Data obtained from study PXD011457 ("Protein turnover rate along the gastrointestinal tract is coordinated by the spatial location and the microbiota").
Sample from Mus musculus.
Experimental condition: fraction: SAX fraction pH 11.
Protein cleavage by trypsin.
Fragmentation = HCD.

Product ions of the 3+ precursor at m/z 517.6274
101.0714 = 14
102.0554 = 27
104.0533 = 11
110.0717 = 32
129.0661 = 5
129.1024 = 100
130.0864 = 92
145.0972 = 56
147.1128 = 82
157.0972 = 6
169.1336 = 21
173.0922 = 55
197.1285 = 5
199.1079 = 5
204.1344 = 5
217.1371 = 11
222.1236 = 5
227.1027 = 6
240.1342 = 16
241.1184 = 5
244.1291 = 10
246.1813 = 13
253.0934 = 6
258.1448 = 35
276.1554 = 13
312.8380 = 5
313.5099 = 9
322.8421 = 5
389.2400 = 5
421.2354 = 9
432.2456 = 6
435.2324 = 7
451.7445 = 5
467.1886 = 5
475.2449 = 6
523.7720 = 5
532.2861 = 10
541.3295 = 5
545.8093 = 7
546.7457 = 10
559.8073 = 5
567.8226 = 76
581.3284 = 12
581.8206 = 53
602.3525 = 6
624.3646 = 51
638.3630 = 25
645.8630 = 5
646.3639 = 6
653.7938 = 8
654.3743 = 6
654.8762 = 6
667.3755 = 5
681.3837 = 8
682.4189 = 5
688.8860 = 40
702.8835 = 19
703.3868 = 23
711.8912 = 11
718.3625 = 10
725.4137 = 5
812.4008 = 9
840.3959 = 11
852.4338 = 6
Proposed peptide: TAAPERRSPPVLEK
Confidence in the match: 0.99
Competing matches: none close
Modifications: none
Monoisotopic mass: 1549.8576 Da
Bonds covered: 9 of 13
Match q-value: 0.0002
From protein: Ladinin-1 (Lad1, P57016)
Protein positions: 252-265
Taxon: Mus musculus
Observed mass: 1549.860 Da
Order not fixed by the main ion series: P4-E5, R6-S8
Peak annotations:
101.0714 = 14 unassigned
102.0554 = 27 Imm-E
104.0533 = 11 unassigned
110.0717 = 32 unassigned
129.0661 = 5 unassigned
129.1024 = 100 y1-H2O
130.0864 = 92 y1-NH3
145.0972 = 56 a2
147.1128 = 82 y1
157.0972 = 6 unassigned
169.1336 = 21 internal-PV-CO
173.0922 = 55 b2
197.1285 = 5 internal-PV
199.1079 = 5 internal-PE-CO
204.1344 = 5 unassigned
217.1371 = 11 unassigned
222.1236 = 5 unassigned
227.1027 = 6 internal-PE
240.1342 = 16 internal-AAP
241.1184 = 5 unassigned
244.1291 = 10 b3
246.1813 = 13 unassigned
253.0934 = 6 unassigned
258.1448 = 35 y2-H2O
276.1554 = 13 y2
312.8380 = 5 unassigned
313.5099 = 9 unassigned
322.8421 = 5 unassigned
389.2400 = 5 y3
421.2354 = 9 unassigned
432.2456 = 6 unassigned
435.2324 = 7 b8++
451.7445 = 5 unassigned
467.1886 = 5 unassigned
475.2449 = 6 b9-NH3++
523.7720 = 5 b10-NH3++
532.2861 = 10 b10++
541.3295 = 5 y9++
545.8093 = 7 unassigned
546.7457 = 10 unassigned
559.8073 = 5 unassigned
567.8226 = 76 unassigned
581.3284 = 12 unassigned
581.8206 = 53 b11++
602.3525 = 6 unassigned
624.3646 = 51 unassigned
638.3630 = 25 b12++
645.8630 = 5 y11-NH3++
646.3639 = 6 y11-NH3++ 13C
653.7938 = 8 unassigned
654.3743 = 6 y11++
654.8762 = 6 y11++ 13C
667.3755 = 5 unassigned
681.3837 = 8 y12-NH3++
682.4189 = 5 y6
688.8860 = 40 unassigned
702.8835 = 19 b13++
703.3868 = 23 b13++ 13C
711.8912 = 11 unassigned
718.3625 = 10 unassigned
725.4137 = 5 y13++
812.4008 = 9 unassigned
840.3959 = 11 unassigned
852.4338 = 6 b8-NH3